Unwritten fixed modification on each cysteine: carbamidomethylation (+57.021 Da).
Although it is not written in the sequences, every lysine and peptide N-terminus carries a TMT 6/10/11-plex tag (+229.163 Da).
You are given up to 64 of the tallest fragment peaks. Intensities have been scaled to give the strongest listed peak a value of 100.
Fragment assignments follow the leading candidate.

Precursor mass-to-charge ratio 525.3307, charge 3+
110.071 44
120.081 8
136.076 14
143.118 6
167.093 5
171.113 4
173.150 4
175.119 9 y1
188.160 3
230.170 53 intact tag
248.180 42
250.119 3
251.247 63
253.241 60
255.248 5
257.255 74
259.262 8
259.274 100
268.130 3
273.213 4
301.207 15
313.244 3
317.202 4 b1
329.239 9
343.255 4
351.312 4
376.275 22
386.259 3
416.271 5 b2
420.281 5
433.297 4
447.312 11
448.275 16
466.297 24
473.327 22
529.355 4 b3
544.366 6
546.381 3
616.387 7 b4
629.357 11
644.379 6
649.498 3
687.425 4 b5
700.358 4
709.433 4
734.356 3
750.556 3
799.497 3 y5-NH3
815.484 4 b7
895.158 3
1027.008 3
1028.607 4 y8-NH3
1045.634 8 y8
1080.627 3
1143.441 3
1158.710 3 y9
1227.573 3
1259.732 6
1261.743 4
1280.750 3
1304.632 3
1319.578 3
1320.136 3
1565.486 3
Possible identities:
  SVISAAGNLKR, probability 0.90
Calculated monoisotopic mass: 1572.9717 Da | Share of listed intensity explained: 14% | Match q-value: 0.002 | From protein: Dynein heavy chain, axonemal (MGAL_10B021049, A0A8B6GFB5) | Measured neutral mass: 1572.970 Da

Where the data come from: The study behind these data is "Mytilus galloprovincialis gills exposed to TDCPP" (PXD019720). Sample: Mytilus galloprovincialis. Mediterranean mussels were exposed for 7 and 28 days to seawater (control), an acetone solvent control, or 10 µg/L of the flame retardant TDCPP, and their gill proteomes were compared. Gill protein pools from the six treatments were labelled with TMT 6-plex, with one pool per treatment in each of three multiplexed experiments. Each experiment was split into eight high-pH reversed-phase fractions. The sample: run type: fraction series; material: gills; mixed conditions: control, solvent control (acetone) and TDCPP 10 µg/L at 7 and 28 days; extract: high pH reversed-phase peptide fraction; fraction: fraction 8. Digestion of the proteins employed trypsin. Mass spectrometer used: LTQ Orbitrap Elite.